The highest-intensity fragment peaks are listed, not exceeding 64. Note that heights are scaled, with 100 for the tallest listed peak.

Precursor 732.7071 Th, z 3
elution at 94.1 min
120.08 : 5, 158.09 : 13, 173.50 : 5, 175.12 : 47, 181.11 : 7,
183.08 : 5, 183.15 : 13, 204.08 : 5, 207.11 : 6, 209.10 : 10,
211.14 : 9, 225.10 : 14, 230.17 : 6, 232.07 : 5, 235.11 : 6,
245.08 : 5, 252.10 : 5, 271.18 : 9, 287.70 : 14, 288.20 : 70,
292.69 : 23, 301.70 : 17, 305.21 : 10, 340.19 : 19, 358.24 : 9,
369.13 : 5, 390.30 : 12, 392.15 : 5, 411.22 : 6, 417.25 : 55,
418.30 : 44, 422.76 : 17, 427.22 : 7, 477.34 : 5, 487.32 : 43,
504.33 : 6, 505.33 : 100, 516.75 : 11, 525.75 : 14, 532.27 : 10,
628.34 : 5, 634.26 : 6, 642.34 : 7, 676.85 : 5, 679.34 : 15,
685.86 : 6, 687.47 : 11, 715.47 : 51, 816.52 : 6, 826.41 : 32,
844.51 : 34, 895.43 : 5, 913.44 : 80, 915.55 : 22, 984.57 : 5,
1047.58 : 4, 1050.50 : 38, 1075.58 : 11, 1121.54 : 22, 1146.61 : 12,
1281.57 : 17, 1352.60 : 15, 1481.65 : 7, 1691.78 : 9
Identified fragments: imm F (120.08); y1-NH3 (158.09); y1 (175.12); internal AH-CO (181.11); internal PL-CO (183.15); internal AC[+57.0215]-CO (204.08); internal SF-CO (207.11); internal AH (209.10); internal PL (211.14); internal HS (225.10); internal AC[+57.0215] (232.07); internal SF (235.11); internal DE (245.08); y2-NH3 (271.18); y2 (288.20); cleaved tag (305.21); internal PLE (340.19); internal C[+57.0215]AH (369.13); a1 (390.30); internal FDE (392.15); internal PLEA (411.22); y3 (417.25); b1 (418.30); internal SPLE (427.22); a2 (477.34); b2-H2O (487.32); b2 (505.33); y8-H2O++ (516.75); y8++ (525.75); y4 (532.27); b9++ (642.34); b10-H2O++ (676.85); y5 (679.34); b10++ (685.86); a4 (687.47); b4 (715.47); a5 (816.52); y6 (826.41); b5 (844.51); y7-H2O (895.43); y7 (913.44); b6 (915.55); a7 (1047.58); y8 (1050.50); b7 (1075.58); y9 (1121.54); b8 (1146.61); y10 (1281.57); y11 (1352.60); y12 (1481.65); y14 (1691.78)
Best candidate: [+304.2071]-LSPLEAC[+57.0215]AHSFFDELR (secure)
Mods: a TMTpro tag on the N-terminus and carbamidomethylation on C7 | Formula: C92[13C]7H151N23[15N]2O29S | Precursor mass error: -0.5 ppm | Explained intensity: 89% | Bond coverage: 14 of 15 | Organism: Rattus norvegicus | Precursor neutral mass: 2195.099 Da

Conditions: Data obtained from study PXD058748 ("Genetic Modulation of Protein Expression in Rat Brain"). The sample under study is from Rattus norvegicus. Sample conditions: material: whole brain. The peptides result from digestion with trypsin. Acquired on Orbitrap Fusion with HCD.